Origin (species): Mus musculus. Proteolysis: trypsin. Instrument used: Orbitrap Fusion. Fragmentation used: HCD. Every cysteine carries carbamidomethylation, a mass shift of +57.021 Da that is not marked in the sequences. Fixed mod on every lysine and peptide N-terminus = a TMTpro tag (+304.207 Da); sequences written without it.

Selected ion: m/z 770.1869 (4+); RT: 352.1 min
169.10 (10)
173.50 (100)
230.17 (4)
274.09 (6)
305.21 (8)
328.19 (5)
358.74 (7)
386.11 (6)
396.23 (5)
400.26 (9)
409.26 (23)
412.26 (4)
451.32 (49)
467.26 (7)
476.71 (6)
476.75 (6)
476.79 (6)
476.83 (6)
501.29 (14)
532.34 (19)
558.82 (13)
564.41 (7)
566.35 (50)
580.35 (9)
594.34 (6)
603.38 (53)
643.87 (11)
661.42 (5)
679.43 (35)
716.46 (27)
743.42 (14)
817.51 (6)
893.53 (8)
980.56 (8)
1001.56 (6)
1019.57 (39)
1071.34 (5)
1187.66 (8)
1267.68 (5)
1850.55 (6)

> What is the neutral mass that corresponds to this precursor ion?
The neutral mass is 3076.718 Da, from (m/z − 1.00728) × 4.

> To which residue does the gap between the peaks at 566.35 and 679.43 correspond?
The gap comes to 113.08. The residue that fits is leucine or isoleucine (L/I), residue mass 113.08.

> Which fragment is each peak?
y1 (451.32), y2 (566.35), y3 (679.43), y5 (893.53), y6 (980.56), y9 (1267.68), b3 (532.34), b4 (603.38), b5 (716.46), b6 (817.51), b8 (1019.57), b10 (1187.66), y3-H2O (661.42), b8-H2O (1001.56), int. PA (169.10), int. VLD (328.19), int. PAVQ (396.23), int. VQAI (412.26), int. PAVQA (467.26), int. PAVQAI (580.35), tag ion (305.21)

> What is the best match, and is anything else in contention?
GVAALTSDPAVQAIVLDTASDVLDK [99%]